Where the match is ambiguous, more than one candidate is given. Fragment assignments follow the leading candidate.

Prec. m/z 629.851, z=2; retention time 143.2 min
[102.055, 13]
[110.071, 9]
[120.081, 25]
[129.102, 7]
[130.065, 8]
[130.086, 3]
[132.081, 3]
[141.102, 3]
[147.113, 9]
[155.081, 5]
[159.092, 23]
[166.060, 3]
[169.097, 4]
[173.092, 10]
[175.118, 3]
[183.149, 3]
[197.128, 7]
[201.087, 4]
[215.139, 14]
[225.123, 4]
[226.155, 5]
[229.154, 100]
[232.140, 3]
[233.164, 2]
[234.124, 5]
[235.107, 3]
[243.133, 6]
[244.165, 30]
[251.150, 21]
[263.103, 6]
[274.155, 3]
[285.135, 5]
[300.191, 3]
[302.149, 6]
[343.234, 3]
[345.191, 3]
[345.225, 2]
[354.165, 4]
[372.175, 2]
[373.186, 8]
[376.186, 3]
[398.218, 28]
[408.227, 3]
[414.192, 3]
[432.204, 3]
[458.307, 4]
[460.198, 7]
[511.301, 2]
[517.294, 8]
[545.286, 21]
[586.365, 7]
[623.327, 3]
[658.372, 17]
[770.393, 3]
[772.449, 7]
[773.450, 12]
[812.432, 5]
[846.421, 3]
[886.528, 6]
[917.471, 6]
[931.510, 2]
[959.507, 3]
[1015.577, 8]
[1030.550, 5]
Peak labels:
y2	229.154
y3	300.191
b2	251.150
b3	398.218
b4	545.286
b5	658.372
b8	959.507
b9	1030.550
a4	517.294
internal AP-CO	141.102
internal PG	155.081
internal AP	169.097
internal HF	285.135
internal PGF	302.149
internal PGFA	373.186
internal FFI	408.227
internal HFF	432.204
immonium H	110.071
immonium F	120.081
Proposed sequence: LHFFIPGFAPL
Estimated confidence: 0.99
Other candidates: nothing close
Modified residues: none; Explained intensity: 50%; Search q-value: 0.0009; Neutral mass: 1257.687 Da; Specificity: one end was not made by the enzyme; Stretches of unproven order: L1-H2, P6-F8, P10-L11

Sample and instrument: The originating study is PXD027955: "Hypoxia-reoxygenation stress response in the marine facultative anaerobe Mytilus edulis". Derived from Mytilus edulis. The protease used was trypsin. The measurements were made on Q Exactive.